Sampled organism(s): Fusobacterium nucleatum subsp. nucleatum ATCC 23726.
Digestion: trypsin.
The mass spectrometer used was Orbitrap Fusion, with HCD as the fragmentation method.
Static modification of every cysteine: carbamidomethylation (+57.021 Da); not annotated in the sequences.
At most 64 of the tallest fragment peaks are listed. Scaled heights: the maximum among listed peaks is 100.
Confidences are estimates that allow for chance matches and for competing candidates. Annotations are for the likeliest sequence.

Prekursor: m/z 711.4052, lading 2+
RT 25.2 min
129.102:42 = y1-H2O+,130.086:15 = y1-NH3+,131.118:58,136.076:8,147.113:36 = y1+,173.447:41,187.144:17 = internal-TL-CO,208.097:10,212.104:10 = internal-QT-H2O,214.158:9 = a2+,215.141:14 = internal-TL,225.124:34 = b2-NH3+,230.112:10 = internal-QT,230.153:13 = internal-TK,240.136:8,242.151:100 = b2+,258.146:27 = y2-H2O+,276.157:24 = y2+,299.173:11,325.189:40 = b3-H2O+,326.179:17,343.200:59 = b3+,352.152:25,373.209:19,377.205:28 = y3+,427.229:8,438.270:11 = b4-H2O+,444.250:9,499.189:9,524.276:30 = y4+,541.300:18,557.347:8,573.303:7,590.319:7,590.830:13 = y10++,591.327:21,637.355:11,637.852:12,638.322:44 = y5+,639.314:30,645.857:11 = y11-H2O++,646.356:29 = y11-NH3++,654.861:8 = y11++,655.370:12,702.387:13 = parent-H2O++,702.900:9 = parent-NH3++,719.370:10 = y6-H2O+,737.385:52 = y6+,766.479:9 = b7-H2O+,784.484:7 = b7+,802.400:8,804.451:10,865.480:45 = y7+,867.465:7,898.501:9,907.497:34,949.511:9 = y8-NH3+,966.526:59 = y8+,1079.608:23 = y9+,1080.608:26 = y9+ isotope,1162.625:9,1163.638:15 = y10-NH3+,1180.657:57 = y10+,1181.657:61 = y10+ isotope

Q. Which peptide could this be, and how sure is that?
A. LQTLTKVNFTEK (almost certain)